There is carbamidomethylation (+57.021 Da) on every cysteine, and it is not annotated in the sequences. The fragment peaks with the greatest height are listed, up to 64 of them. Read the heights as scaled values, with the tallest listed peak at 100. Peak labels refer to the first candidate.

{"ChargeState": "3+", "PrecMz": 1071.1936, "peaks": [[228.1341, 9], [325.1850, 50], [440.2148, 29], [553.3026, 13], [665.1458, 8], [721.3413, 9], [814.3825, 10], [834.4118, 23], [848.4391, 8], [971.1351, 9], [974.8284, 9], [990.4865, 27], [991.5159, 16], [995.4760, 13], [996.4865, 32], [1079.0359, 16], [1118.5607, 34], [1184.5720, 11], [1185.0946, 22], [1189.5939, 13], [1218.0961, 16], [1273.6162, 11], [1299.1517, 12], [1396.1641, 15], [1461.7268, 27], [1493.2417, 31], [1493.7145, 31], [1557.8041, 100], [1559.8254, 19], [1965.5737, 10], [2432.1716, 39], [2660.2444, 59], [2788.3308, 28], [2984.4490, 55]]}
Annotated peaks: 721.3413 (y6), 834.4118 (y7 +L), 990.4865 (y9 +GV), 1118.5607 (y11 +GA), 1189.5939 (y12 +A), 1557.8041 (y16), 2432.1716 (y22), 2660.2444 (y24 +DI), 2788.3308 (y25 +Q), 2984.4490 (y27 +PV), 228.1341 (b3 +AGV), 325.1850 (b4 +P), 440.2148 (int(PVQD))
Match: AGVPVQDIEM[Oxidation]WQFHPTGIAGAGVLVTEGCR, 0.85; else another sequence or form, 0.15
Intensity explained: 58%
Bond coverage: 11 of 29
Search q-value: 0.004
Residues the ladder does not order: A1-V3, D7-I8, E9-H14, P15-I18, G20-A21, G22-V23, V25-R30

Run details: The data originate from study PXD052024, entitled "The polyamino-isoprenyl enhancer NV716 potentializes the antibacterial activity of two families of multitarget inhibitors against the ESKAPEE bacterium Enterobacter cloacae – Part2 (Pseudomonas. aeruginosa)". Taxonomy: Pseudomonas aeruginosa BWHPSA046. Sample conditions: strain: PAO1; material: total cell lysate; extract: streptavidin enrichment of desthiobiotin-clicked proteins. Enzymatic digestion was performed using trypsin. The instrument used was Q Exactive Plus. Fragment peaks have been charge-reduced to 1+ wherever their charge could be determined.